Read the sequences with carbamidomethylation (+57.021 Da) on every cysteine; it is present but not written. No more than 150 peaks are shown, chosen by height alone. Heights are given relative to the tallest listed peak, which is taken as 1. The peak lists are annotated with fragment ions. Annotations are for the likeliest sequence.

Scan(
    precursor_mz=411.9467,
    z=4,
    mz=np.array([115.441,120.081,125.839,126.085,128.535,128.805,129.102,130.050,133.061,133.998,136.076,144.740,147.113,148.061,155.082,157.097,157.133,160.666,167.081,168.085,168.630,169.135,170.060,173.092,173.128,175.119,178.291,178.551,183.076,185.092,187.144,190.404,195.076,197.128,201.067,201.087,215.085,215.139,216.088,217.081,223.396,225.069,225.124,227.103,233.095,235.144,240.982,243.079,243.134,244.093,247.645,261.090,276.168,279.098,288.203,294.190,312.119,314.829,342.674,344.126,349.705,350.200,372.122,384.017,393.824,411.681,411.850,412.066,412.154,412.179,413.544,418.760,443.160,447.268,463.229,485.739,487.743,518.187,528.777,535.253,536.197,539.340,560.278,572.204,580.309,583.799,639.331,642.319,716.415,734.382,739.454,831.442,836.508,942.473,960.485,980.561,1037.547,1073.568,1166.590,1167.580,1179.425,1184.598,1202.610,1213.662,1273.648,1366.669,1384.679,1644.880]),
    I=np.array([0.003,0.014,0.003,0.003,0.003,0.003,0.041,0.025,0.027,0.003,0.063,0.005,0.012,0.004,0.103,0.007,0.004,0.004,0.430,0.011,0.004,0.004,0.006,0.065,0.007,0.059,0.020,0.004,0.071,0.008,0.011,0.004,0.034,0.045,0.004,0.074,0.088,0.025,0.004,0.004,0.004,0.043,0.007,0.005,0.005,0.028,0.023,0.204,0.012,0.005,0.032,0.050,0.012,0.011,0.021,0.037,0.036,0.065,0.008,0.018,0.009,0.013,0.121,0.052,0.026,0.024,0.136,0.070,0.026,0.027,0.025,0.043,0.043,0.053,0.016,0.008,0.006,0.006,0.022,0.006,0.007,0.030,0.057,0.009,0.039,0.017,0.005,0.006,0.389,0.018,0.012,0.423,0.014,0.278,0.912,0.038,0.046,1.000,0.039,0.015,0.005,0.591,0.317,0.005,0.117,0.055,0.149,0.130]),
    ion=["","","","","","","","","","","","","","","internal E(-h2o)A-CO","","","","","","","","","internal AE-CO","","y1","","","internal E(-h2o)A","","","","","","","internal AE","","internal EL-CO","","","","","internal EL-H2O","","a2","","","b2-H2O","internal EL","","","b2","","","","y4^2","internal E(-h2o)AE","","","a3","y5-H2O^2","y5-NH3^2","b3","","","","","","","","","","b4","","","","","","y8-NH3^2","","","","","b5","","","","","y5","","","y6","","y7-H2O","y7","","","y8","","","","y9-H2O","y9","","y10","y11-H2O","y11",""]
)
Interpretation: EME(-h2o)AELEDERKQR
Confidence: uncertain, 45%
Lower-ranked matches: EMEAE(-h2o)LEDERKQR (outside chance, 30%); E(-h2o)MEAELEDERKQR (outside chance, 10%)
Localization is not certain.
Protein match: Myosin-9 (Myh9, Q8VDD5)
Precursor neutral mass: 1643.758 Da

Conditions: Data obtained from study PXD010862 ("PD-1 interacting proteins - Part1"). The sample comes from Mus musculus. Recorded for this sample: material: CD4+ effector T cells; extract: Strep-Tactin affinity purification of PD-1 complexes. Proteolysis: trypsin. Which instrument? Orbitrap Fusion Lumos. Multiply charged fragments may be listed at their singly charged m/z, since the data were charge-deconvoluted.